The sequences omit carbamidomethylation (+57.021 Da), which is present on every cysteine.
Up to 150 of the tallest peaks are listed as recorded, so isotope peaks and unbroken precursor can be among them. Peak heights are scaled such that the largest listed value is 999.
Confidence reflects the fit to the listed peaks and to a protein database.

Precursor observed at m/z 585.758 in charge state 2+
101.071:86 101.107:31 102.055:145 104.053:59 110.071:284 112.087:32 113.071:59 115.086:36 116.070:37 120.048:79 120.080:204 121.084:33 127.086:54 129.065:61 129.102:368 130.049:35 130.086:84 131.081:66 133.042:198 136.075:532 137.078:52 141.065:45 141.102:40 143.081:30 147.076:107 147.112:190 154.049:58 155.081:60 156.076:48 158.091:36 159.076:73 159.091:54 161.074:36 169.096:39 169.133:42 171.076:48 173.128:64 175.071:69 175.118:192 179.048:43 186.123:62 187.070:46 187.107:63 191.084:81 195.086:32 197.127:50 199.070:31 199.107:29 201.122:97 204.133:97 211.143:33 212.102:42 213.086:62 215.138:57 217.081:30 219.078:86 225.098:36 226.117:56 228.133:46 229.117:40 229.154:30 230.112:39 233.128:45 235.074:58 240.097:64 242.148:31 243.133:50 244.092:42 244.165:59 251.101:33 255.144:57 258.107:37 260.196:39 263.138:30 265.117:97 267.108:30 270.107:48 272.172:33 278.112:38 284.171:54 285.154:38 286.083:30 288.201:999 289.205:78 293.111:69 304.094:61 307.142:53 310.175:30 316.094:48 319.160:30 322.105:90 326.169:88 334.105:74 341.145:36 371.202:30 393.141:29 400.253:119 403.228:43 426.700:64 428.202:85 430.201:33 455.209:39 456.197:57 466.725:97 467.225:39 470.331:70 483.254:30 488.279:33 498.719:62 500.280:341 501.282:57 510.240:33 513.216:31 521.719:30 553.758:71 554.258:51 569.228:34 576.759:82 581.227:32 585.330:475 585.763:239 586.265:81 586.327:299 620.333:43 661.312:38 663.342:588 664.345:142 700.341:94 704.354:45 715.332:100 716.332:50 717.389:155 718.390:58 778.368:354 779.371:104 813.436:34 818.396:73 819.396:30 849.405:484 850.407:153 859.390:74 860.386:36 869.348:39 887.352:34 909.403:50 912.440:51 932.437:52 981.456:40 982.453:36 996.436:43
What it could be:
1. SSM[Oxidation]ADYPDLR (0.99)
Elemental formula: C48H75N13O19S
Share of listed intensity explained: 44%
Cleavages seen: 8 of 9
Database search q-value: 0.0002
Source protein: Creatine kinase B-type-like (LOC116301274, A0A6P8IH34)
Specificity: one end was not made by the enzyme
Residues whose order the peaks leave open: none
Peak identities:
- Imm-M, 104.05
- Imm-R-NH3, 112.09
- Imm-Y, 136.08
- Imm-Y 13C, 137.08
- a2, 147.08
- y1-NH3, 158.09
- internal AD-CO, 159.08
- b2, 175.07
- y1, 175.12
- internal AD, 187.07
- internal M[Oxidation]A-CO, 191.08
- internal DL-CO, 201.12
- internal PD, 213.09
- internal M[Oxidation]A, 219.08
- internal DL, 229.12
- internal SM[Oxidation], 235.07
- b3-CH4SO, 258.11
- y2, 288.20
- y2 13C, 289.21
- b3-H2O, 304.09
- b3, 322.11
- internal PDL, 326.17
- internal M[Oxidation]AD, 334.11
- b4, 393.14
- y3, 403.23
- y8-CH4SO^2+, 466.73
- y8-CH4SO^2+ 13C, 467.23
- y4-NH3, 483.25
- y8^2+, 498.72
- y4, 500.28
- y4 13C, 501.28
- precursor-CH4SO^2+, 553.76
- precursor-CH4SO^2+ 13C, 554.26
- y5, 663.34
- y5 13C, 664.35
- y6, 778.37
- y6 13C, 779.37
- y7, 849.41
- y7 13C, 850.41
- y8-CH4SO, 932.44
- y8, 996.44

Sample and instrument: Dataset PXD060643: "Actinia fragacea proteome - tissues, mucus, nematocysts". In terms of species, the sample is from Actinia fragacea. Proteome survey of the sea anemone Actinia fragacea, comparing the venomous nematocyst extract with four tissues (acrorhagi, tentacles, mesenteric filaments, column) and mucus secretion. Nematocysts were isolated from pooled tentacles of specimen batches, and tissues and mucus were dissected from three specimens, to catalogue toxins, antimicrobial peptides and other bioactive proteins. The sample: extract: SDT buffer protein extract, trypsin digest. Proteolytic enzyme: trypsin. MS/MS acquired on Q Exactive HF.